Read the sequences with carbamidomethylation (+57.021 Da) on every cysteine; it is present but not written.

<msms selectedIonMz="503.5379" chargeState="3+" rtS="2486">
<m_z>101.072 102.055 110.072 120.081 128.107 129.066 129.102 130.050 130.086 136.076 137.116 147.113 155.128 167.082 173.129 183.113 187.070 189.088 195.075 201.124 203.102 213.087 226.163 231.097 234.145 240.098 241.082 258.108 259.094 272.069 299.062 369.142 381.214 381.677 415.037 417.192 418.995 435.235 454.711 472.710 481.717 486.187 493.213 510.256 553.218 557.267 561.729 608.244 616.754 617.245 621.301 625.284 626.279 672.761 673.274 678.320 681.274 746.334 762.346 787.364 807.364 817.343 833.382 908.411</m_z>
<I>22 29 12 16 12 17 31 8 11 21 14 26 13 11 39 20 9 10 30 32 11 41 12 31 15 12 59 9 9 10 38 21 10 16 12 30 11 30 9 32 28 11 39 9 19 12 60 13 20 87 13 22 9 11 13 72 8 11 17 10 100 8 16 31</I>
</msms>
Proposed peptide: EEQCEAHN[Deamidated]EFSK (confidence 0.99)
Mass error: +2.2 ppm; Explained intensity: 47%; Protein's organism: Homo sapiens; Residues whose order the peaks leave open: none
Annotation: {"y1": 147.113, "y2": 234.145, "y3": 381.214, "y4": 510.256, "y5": 625.284, "y6": 762.346, "y6++": 381.677, "y7": 833.382, "y7++": 417.192, "y8++": 481.717, "y9++": 561.729, "b2": 259.094, "y1-H2O": 129.102, "y1-NH3": 130.086, "y8-H2O++": 472.710, "y9-NH3++": 553.218, "y10-H2O++": 616.754, "y10-NH3++": 617.245, "y11-H2O++": 681.274, "b2-H2O": 241.082, "b3-H2O": 369.142, "a1": 102.055, "a2": 231.097, "int(EQ-H2O)": 240.098, "int(EQ)": 258.108, "imm Q": 101.072, "imm H": 110.072, "imm F": 120.081}

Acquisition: The sample was prepared from Homo sapiens. Sample details: material: prostate tissue, FFPE radical prostatectomy; extract: whole cell protein extract, FASP digest; method: super-SILAC spike-in, SAX fractionation, Q Exactive. The proteins underwent trypsin digestion. The fragmentation method was HCD.